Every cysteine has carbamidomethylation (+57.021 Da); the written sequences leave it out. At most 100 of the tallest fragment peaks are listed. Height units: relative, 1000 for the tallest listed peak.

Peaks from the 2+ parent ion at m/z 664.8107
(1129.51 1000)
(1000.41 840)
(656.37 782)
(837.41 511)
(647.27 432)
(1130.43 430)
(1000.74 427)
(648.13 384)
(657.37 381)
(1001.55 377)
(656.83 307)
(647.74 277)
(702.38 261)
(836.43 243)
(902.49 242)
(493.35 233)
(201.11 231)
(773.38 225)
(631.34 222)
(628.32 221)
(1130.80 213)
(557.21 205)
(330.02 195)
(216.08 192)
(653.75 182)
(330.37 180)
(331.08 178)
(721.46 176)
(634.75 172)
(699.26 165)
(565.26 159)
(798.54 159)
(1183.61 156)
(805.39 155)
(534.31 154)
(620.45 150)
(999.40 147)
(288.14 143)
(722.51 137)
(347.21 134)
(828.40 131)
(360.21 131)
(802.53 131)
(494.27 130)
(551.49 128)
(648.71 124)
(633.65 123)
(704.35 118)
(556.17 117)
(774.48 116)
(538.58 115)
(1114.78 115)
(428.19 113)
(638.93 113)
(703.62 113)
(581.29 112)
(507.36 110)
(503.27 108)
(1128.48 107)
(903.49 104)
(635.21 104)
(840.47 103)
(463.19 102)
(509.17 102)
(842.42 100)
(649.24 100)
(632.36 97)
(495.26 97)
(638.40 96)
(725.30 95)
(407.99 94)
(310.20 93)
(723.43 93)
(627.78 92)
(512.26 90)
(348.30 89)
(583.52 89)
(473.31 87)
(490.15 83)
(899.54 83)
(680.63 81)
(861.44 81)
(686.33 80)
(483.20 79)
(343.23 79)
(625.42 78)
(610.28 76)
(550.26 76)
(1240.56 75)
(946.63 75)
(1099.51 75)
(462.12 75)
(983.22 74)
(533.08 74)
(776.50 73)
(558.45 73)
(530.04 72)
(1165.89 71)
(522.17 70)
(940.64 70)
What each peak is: y3 +SIK 347.21, y4 +D 462.12, y5 +A 533.08, y7 +ST 721.46, y8 +D 836.43, y9 +Y 999.40, y10 +E 1128.48, b2 +SI 201.11, b3 +E 330.02, b4 +Y 493.35
Top hit: SIEYDSTADSIK
Assignment confidence: 0.90
Chemical formula: C56H89N13O24 | Precursor mass error: -5.6 ppm | Share of listed intensity explained: 9% | Backbone bonds with an ion: 7 of 11 | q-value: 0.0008 | Protein: Uncharacterized protein (AB1Y20_019146, A0AB34JQL5) | Observed mass: 1327.607 Da | Order taken from the database: S1-I2, S6-T7, S10-K12

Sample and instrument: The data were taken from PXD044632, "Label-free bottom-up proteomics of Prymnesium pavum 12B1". Species of origin: Prymnesium parvum. The proteins had been digested by trypsin. Instrument = Orbitrap Fusion; fragmentation = CID. Fragment masses are of low resolution, good to about 0.5 m/z.